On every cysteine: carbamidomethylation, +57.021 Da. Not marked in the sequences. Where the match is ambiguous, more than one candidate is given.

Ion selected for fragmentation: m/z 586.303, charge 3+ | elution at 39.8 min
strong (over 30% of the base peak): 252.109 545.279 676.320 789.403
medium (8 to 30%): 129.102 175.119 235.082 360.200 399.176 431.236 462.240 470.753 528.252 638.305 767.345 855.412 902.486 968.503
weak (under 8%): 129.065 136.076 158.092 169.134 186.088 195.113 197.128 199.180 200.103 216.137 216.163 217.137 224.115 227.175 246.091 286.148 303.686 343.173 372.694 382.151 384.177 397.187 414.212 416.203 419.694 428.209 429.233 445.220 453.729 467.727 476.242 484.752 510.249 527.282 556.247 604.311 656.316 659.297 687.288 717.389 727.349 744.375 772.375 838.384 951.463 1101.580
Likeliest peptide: NHFKEAQIIMNAGQR - 99%
Elemental formula: C75H121N25O22S | Explained intensity: 79% | Bond coverage: 11 of 14 | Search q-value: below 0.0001 | Residues whose order the peaks leave open: N1-H2, K4-E5, G13-Q14
Peak identities: int(AG) 129.065; y1-17 158.092; y1 175.119; int(NA) 186.088; int(II-28) 199.180; int(AQ) 200.103; a2 224.115; int(II) 227.175; b2-17 235.082; int(MN) 246.091; b2 252.109; y2-17 286.148; y3-17 343.173; y3 360.200; b3-17 382.151; b3 399.176; y4-17 414.212; b7-17^2+ 419.694; b7^2+ 428.209; y4 431.236; b8-17^2+ 476.242; b8^2+ 484.752; b4-17 510.249; y5-17 528.252; y5 545.279; b5-18 638.305; b5 656.316; y6-17 659.297; y6 676.320; b6 727.349; y7-17 772.375; y7 789.403; b7-17 838.384; b7 855.412; y8 902.486; b8-17 951.463; b8 968.503; y10 1101.580

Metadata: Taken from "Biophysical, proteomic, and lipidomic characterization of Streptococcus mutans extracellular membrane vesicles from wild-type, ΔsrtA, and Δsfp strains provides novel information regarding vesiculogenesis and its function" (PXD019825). The sample analysed here came from Streptococcus mutans serotype C. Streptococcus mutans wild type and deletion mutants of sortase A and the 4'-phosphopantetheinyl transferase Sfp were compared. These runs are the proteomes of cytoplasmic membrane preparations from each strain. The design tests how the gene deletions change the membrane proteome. Conditions of this sample: material: cytoplasmic membrane; medium: Terleckyj defined medium; genotype: wild type. For digestion, trypsin was used. Acquired on Q Exactive HF.